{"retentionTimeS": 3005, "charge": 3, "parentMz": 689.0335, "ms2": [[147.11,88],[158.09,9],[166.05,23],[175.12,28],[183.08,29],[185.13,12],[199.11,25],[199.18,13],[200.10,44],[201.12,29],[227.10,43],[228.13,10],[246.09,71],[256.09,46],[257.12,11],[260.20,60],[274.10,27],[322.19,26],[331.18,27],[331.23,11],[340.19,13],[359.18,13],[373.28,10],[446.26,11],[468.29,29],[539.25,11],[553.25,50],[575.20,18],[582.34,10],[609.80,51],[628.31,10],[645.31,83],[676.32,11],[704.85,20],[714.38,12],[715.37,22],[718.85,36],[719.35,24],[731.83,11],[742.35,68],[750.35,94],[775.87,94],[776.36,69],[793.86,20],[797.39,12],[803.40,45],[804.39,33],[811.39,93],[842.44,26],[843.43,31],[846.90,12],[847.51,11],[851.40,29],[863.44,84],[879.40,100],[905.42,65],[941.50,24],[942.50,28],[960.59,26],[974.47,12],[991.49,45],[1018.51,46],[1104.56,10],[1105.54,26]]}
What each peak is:
147.11 y1 +K
260.20 y2 +L
373.28 y3 +L
847.51 y8
960.59 y9 +L
200.10 b2 +AQ
742.35 b6
879.40 b7 +H
553.25 b9(2+) +PE
609.80 b10(2+) +L
645.31 b11(2+) +A
718.85 b12(2+) +F
775.87 b13(2+) +N
811.39 b14(2+) +A
846.90 b15(2+) +A
183.08 b2-17
257.12 internal-NAA
340.19 internal-PEL
Candidate: AQEEQRHPELAFNAALLK [99%]
Precursor mass error: +1.7 ppm | Share of listed intensity explained: 40% | Backbone bonds with an ion: 12 of 17 | Neutral mass: 2064.079 Da | Order not shown by the fragments: A1-Q2, E3-R6, P8-E9
Looks chimeric with: GGMILTNDEDIAK (2+, m/z 688.84): b3 246.09, y4 446.26, y8 905.42, y9 1018.51

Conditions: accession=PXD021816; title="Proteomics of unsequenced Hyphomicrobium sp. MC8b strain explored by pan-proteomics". Taxonomy: Hyphomicrobium sp. MC8b. Sample details: strain: MC8b; material: cells; medium: mineral minimal medium; time: exponential phase; genome: PRJEB40967. Protease for the digest: trypsin. Instrument: Q Exactive HF.